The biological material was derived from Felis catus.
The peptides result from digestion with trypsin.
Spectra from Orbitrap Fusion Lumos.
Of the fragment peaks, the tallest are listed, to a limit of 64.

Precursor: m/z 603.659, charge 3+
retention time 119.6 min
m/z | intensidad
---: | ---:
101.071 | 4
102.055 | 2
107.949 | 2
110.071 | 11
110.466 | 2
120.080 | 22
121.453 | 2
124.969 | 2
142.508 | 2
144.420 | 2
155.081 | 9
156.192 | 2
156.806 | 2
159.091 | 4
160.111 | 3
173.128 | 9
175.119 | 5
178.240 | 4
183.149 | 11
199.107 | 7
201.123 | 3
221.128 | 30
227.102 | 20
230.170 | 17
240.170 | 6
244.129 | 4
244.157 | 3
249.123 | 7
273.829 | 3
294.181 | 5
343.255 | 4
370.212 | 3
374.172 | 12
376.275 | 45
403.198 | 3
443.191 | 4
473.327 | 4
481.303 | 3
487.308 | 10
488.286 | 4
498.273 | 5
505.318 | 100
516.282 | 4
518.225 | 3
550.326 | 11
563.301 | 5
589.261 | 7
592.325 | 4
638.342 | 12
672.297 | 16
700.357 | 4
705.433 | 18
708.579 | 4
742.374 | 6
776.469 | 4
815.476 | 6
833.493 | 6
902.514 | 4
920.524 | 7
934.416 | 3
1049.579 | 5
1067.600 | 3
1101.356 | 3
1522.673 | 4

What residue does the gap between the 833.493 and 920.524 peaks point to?
Observed difference: 87.031. Matching residue: serine (S). Residue mass: 87.032.

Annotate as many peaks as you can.
376.275: y(1), 505.318: y(2), 705.433: y(4), 776.469: y(5), 833.493: y(6), 920.524: y(7), 1067.600: y(8), 249.123: b(2), 403.198: b(4), 516.282: b(5), 742.374: b(7), 487.308: y(2)-18, 488.286: y(2)-17, 244.157: y(2)-18^2, 294.181: y(3)-17^2, 815.476: y(6)-18, 902.514: y(7)-18, 1049.579: y(8)-18, 638.342: y(10)-18^2, 498.273: b(5)-18, 221.128: a(2), 155.081: internal-GP, 173.128: internal-TV-28, 199.107: internal-PE-28, 201.123: internal-TV, 227.102: internal-PE, 374.172: internal-PEF, 518.225: internal-PEFSG, 589.261: internal-PEFSGA, 102.055: Imm-E, 120.080: Imm-F, 230.170: tag ion

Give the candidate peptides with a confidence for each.
TFGPIPEFSGATVEK[+229.1629]
ID confidence: 0.99

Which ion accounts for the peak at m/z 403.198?
It is b(4) at m/z 403.198: the first 4 residues (TFGP), charge 1+.

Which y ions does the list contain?
y1, y2, y4, y5, y6, y7 and y8.

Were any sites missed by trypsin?
Count: 0.